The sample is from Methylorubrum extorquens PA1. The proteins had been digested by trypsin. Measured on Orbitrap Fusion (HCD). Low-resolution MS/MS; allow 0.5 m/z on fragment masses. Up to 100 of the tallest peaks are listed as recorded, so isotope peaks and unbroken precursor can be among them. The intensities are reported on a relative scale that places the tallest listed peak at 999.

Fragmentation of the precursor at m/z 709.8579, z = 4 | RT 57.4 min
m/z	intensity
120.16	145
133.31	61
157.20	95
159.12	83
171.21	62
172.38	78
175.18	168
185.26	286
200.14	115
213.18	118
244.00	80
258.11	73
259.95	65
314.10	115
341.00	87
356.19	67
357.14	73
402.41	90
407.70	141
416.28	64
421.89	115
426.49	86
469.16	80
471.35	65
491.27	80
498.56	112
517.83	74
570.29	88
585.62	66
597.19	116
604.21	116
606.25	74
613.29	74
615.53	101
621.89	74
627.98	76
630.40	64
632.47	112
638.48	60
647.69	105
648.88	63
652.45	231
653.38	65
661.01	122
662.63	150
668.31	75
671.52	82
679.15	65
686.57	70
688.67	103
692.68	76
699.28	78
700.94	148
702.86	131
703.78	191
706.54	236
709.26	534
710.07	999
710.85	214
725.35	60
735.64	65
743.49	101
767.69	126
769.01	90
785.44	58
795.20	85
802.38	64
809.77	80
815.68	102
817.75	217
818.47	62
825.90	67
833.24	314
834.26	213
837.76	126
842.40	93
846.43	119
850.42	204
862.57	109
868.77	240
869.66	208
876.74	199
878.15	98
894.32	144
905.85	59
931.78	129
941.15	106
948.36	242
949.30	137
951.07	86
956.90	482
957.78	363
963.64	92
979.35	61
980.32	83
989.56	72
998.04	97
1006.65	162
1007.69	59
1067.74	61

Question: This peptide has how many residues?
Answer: Its length is 27 residues.

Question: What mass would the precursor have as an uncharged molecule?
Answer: That works out to 2835.402 Da: (m/z − 1.00728) × 4.

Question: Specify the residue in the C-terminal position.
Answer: That is arginine (R).

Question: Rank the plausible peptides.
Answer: TAGDAAQAGVVC(+57.02)TTETPSLHYPAIIHR [high, 99%]

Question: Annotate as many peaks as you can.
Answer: {"948.36": "y16^2", "868.77": "y15^2", "706.54": "y6", "652.45": "b14^2", "850.42": "b18-18^2", "175.18": "y1", "1006.65": "y8", "767.69": "y13^2 or b16^2", "743.49": "b9", "998.04": "y17^2", "842.40": "b10", "416.28": "b5", "725.35": "b9-18", "1007.69": "y8 M+1"}

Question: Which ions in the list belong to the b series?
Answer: b5, b9, b10 and b14.